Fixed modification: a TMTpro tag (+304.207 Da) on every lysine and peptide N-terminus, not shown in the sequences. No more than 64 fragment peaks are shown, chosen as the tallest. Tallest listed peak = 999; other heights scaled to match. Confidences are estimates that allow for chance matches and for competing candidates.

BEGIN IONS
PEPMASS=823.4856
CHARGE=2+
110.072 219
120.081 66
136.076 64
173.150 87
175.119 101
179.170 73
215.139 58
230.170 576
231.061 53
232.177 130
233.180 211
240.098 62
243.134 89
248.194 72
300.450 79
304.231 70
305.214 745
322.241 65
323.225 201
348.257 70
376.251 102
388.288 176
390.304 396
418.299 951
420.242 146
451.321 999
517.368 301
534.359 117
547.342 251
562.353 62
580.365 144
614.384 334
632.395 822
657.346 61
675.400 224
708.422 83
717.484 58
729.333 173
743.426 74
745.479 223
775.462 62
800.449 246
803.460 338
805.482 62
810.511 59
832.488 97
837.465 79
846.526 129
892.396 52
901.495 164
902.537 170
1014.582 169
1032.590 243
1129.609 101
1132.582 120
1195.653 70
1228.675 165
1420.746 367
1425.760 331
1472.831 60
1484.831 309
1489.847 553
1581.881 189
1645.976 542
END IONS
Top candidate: LVDLTGEYK 99%
Modifications: only the fixed ones
Error: -1.0 ppm
Source protein: Monocarboxylate transporter 2 (SLC16A7, O60669)
Order not fixed by the main ion series: none
Interpreted peaks: y1 = 451.32, y2 = 614.38, y3 = 743.43, y4 = 800.45, y5 = 901.50, y6 = 1014.58, y7 = 1129.61, y8 = 1228.68, b1 = 418.30, b2 = 517.37, b3 = 632.40, b4 = 745.48, b5 = 846.53, b7 = 1032.59, b8 = 1195.65, a1 = 390.30, a4 = 717.48, precursor = 1645.98, internal-LT = 215.14, imm Y = 136.08, whole tag = 305.21

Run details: Source species: Homo sapiens. Protease for the digest: trypsin. Spectra from Q Exactive HF-X. Multiply charged fragments may be listed at their singly charged m/z, since the data were charge-deconvoluted.